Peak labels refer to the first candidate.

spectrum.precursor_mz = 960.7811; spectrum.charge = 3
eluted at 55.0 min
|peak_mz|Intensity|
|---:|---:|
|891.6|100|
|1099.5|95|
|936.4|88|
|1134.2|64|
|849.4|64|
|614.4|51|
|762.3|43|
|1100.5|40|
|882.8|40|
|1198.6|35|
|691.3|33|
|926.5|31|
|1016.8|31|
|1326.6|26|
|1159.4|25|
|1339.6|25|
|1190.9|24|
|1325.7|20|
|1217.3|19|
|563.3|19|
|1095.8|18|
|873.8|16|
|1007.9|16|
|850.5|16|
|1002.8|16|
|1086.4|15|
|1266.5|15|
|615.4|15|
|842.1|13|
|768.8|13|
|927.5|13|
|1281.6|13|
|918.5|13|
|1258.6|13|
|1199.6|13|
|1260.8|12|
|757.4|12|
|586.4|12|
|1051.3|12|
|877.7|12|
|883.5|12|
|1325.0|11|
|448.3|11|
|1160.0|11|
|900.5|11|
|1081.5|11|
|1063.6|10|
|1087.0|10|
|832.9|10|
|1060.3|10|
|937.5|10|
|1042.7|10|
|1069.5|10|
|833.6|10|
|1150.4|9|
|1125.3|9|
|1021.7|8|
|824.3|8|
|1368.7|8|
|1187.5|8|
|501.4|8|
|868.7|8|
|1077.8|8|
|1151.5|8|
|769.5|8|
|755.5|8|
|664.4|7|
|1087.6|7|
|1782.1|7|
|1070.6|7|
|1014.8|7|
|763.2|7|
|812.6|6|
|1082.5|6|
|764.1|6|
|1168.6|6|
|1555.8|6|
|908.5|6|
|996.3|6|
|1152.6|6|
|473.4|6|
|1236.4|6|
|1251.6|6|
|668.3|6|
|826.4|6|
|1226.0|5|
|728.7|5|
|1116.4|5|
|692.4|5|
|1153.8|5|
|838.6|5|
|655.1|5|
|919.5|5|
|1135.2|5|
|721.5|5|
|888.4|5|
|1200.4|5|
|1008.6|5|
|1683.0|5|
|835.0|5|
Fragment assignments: 448.3 (y4); 563.3 (y5 +D); 691.3 (y6 +Q); 762.3 (y7 +A); 849.4 (y8 +S); 936.4 (y9 +S); 1099.5 (y10 +Y); 1198.6 (y11 +V); 1326.6 (y12 +Q); 1134.2 (y20++); 1190.9 (y21++ +L); 501.4 (b5); 614.4 (b6 +L); 812.6 (b8 +PT); 926.5 (b9 +N); 1152.6 (b11 +PE); 1281.6 (b12 +E); 1368.7 (b13 +S); 1683.0 (b15 +WQ); 842.1 (b15++); 891.6 (b16++ +V); 1016.8 (b18++ +YS); 1060.3 (b19++ +S); 1095.8 (b20++ +A); 1159.4 (b21++ +Q); 1217.3 (b22++ +D); 1260.8 (b23++ +S); 918.5 (y9-H2O); 1081.5 (y10-H2O); 908.5 (b9-H2O); 882.8 (b16-H2O++); 1251.6 (b23-H2O++); 586.4 (a6); 615.4 (b6 13C); 692.4 (y6 13C); 763.2 (y7 13C); 850.5 (y8 13C); 927.5 (b9 13C); 937.5 (y9 13C); 1100.5 (y10 13C); 1153.8 (b11 13C); 1199.6 (y11 13C)
Shortlist: {"RSTGVLPTNPEESWQVYSSAQDSEGR": "99%"}
Explained intensity: 67% | Bond coverage: 17 of 25 | Cleavage: one end was not made by the enzyme

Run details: Species in the dataset: Mus musculus and Rattus norvegicus. Experimental condition: method: Orbitrap Elite, nanoLC-MS/MS, CID top-10, positive; genotype: wild type; treatment: affinity purification with anti-His-tag antibody. Enzyme used for proteolysis: trypsin. Fragmented by CID. MS2 resolution: low (0.5 m/z tolerance).